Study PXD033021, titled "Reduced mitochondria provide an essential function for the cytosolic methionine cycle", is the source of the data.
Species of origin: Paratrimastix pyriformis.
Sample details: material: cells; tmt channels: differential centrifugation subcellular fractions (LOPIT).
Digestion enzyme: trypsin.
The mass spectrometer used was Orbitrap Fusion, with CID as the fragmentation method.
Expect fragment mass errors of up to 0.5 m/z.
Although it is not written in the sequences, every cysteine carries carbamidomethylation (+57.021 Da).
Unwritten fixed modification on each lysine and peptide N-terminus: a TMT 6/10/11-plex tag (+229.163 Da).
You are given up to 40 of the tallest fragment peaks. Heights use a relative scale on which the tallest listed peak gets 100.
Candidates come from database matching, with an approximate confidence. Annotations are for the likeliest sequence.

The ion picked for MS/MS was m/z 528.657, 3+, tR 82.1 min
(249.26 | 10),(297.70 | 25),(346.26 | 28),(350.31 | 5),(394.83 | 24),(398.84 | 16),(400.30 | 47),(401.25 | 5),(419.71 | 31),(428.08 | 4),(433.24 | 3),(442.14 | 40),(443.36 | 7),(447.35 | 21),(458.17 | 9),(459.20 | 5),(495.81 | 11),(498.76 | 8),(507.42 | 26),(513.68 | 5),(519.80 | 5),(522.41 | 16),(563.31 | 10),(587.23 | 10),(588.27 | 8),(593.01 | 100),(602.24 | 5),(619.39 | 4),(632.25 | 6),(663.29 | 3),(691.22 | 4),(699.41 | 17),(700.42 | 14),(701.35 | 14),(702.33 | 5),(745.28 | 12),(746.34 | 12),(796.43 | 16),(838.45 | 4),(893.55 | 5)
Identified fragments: 602.24 [y3]; 699.41 [y4]; 350.31 [y4^2+]; 796.43 [y5]; 398.84 [y5^2+]; 893.55 [y6]; 447.35 [y6^2+]; 495.81 [y7^2+]; 593.01 [y9^2+]; 400.30 [b2]; 249.26 [b3^2+]; 297.70 [b4^2+]; 691.22 [b5]; 346.26 [b5^2+]; 394.83 [b6^2+]; 401.25 [b2 M+1]
Sequence: GIPPPPPPPEK
Certainty: very strong, 99%
Modified residues: only the fixed ones
Backbone bonds with an ion: 7 of 10
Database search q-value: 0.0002
Source protein: COMPASS component SPP1 (PAPYR_6242, A0ABQ8UI68)
Protein positions: 101-111
Taxon: Paratrimastix pyriformis
Measured neutral mass: 1582.949 Da
Order not fixed by the main ion series: G1-I2, P9-K11